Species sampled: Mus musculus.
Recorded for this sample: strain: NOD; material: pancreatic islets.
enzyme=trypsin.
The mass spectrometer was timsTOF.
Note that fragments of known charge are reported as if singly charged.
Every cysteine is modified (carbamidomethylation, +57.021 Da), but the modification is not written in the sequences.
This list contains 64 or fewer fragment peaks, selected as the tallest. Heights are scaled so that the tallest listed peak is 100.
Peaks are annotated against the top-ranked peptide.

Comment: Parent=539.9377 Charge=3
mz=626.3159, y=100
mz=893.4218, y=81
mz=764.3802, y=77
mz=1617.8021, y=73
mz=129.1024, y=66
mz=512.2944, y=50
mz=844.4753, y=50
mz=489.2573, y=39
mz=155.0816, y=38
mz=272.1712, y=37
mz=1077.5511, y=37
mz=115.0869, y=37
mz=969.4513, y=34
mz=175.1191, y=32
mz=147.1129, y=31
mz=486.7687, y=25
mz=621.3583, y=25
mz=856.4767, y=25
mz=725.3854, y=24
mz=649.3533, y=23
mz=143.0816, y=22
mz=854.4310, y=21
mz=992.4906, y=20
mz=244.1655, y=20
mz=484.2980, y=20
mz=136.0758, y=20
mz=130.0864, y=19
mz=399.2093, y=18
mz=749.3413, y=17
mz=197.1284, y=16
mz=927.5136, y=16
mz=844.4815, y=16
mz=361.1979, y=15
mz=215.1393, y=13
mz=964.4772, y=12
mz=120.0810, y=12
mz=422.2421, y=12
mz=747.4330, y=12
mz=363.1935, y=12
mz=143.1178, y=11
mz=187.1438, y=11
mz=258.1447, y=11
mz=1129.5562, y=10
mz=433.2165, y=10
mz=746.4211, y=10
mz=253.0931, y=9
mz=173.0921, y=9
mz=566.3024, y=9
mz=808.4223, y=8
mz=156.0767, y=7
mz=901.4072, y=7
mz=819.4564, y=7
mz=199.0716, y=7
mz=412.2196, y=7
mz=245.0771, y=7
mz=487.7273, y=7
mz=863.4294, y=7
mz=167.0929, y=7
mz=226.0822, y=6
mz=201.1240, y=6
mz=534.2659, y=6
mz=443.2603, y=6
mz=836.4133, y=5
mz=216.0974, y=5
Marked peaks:
175.1191,y1
361.1979,y2
489.2573,y3
626.3159,y4
725.3854,y5
363.1935,y5++
854.4310,y6
969.4513,y7
399.2093,b3
512.2944,b4
649.3533,b5
764.3802,b6
893.4218,b7
992.4906,b8
1129.5562,b9
836.4133,y6-H2O
484.2980,a4
621.3583,a5
534.2659,prec-NH3+++
1617.8021,prec
245.0771,internal DE
253.0931,internal HD
Possible sequences:
1. RNQLHDEVHQWR, probability 99%
Modifications: none
Theoretical neutral mass: 1616.7920 Da
Mass error: -0.5 ppm
Cleavages seen: 9 of 11
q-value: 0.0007
Protein's organism: Mus musculus
Neutral mass: 1616.791 Da